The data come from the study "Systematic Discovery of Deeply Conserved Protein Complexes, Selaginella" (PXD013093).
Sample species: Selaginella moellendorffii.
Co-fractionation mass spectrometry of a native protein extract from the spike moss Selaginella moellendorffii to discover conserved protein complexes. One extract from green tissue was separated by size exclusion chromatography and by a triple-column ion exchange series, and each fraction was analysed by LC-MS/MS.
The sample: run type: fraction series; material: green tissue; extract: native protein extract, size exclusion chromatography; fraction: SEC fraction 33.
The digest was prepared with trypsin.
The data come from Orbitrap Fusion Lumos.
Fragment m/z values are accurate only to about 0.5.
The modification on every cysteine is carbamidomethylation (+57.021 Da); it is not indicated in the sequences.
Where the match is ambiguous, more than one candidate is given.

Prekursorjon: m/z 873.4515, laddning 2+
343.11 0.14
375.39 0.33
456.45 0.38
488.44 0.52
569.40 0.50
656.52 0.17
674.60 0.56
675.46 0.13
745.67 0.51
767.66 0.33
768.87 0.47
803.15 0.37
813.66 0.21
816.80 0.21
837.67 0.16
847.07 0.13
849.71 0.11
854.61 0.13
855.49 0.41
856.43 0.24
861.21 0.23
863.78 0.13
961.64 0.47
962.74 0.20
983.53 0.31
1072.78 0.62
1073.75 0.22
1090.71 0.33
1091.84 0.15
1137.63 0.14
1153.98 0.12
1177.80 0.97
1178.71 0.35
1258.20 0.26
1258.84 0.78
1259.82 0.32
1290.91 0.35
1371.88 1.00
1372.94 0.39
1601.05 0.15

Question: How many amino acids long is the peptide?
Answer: Length: 16 residues.

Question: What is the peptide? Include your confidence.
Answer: [Acetyl]-AATGLISESEAWIDLK 99%

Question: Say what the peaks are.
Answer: y3 = 375.39, y4 = 488.44, y5 = 674.60, y6 = 745.67, y8 = 961.64, y9 = 1090.71, y10 = 1177.80, y11 = 1290.91, b5 = 456.45, b6 = 569.40, b7 = 656.52, b11 = 1072.78, b12 = 1258.84, b13 = 1371.88, b8-18 = 767.66, b9-18 = 854.61, y5+i = 675.46, y8+i = 962.74, y9+i = 1091.84, y10+i = 1178.71, b12+i = 1259.82, b13+i = 1372.94

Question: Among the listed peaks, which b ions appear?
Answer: b5, b6, b7, b11, b12 and b13.

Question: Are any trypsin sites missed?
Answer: The peptide contains none.

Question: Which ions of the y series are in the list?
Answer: y3, y4, y5, y6, y8, y9, y10 and y11.

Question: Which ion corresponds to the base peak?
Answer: The peak at m/z 1371.88 belongs to b13, i.e. the first 13 residues (AATGLISESEAWI), charge 1+.